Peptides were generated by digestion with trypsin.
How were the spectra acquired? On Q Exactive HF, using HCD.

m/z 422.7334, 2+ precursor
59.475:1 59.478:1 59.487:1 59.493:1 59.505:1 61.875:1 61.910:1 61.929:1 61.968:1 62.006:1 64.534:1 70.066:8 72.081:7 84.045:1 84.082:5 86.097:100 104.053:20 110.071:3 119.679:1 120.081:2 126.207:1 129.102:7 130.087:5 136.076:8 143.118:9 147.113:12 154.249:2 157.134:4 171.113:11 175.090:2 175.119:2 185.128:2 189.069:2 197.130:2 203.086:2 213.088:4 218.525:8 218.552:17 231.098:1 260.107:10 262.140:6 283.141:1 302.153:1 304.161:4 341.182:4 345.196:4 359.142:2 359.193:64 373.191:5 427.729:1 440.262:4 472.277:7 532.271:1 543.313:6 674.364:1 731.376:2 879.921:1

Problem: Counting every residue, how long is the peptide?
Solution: Number of residues: 8.

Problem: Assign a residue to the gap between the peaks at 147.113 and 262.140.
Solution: Difference 115.027, in line with aspartate (D) (residue mass 115.027).

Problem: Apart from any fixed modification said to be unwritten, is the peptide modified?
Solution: No, none.

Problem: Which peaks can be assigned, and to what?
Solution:
  70.066 imm. P
  84.082 imm. K-NH3
  86.097 imm. L/I
  104.053 imm. M
  129.102 y1-H2O
  130.087 y1-NH3
  143.118 a2
  147.113 y1
  157.134 int. AI-CO
  171.113 b2
  175.090 int. MA-CO
  185.128 int. AI
  189.069 int. GM
  203.086 int. MA
  213.088 int. PD
  260.107 int. GMA
  262.140 y2
  302.153 b3
  341.182 y3-H2O
  345.196 a4
  359.193 y3
  373.191 b4
  472.277 y4
  543.313 y5
  731.376 y7

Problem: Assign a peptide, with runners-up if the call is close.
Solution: LGMAIPDK
Confidence in the match: 99%

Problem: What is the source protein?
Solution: 1,4-alpha-glucan branching enzyme (AGBE-RA, U3NIM6), residues 459 to 466; it is shared, with other genes numbering 2.

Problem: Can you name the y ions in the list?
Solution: y1, y2, y3, y4, y5 and y7.

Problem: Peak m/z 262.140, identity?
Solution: m/z 262.140 is due to y2, that is, the last 2 residues (DK), charge 1+.

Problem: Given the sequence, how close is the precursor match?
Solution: A theoretical m/z of 422.7335 puts the error at -0.2 ppm.